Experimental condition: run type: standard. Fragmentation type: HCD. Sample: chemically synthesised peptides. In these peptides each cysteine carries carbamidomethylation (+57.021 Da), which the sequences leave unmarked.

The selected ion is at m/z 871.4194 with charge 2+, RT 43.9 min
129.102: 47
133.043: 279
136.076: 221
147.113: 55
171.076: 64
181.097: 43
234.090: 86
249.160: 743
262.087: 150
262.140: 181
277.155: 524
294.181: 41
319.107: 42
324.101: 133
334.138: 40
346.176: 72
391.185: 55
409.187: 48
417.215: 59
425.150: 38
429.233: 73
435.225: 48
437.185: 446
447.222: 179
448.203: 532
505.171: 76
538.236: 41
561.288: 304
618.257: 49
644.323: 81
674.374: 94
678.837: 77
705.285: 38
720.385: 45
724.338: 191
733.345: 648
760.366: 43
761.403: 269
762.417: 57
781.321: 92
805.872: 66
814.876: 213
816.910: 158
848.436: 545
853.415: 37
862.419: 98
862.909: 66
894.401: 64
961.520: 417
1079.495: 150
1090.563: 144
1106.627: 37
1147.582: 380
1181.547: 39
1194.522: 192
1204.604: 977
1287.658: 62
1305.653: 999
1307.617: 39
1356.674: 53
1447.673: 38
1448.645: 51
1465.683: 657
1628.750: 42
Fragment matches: y1 at 147.113, y2 at 262.140, y3 at 391.185, y4 at 448.203, y5 at 561.288, y6 at 674.374, y7 at 761.403, y8 at 848.436, y9 at 961.520, y10 at 1090.563, y11 at 1147.582, y12 at 1204.604, y13 at 1305.653, y14 at 1465.683, y14(2+) at 733.345, y15 at 1628.750, y15(2+) at 814.876, b2 at 277.155, b3 at 437.185, b4 at 538.236, b7 at 781.321, b8 at 894.401, b11 at 1181.547, y1-H2O at 129.102, y13-H2O(2+) at 644.323, y14-H2O at 1447.673, y14-NH3 at 1448.645, y14-H2O(2+) at 724.338, y15-H2O(2+) at 805.872, a2 at 249.160, a3 at 409.187, prec-H2O(2+) at 862.419, prec-NH3(2+) at 862.909, CT-CO internal at 234.090, CT internal at 262.087, CTG internal at 319.107, YC internal at 324.101, YCT internal at 425.150, imm(C(cam)) at 133.043, imm(Y) at 136.076
Peptide call: IYCTGGELSSLLGEDK
Confidence in the match: secure
Mods: only the fixed ones; Explained intensity: 85%; Backbone bonds with an ion: 15 of 15; Observed mass: 1740.824 Da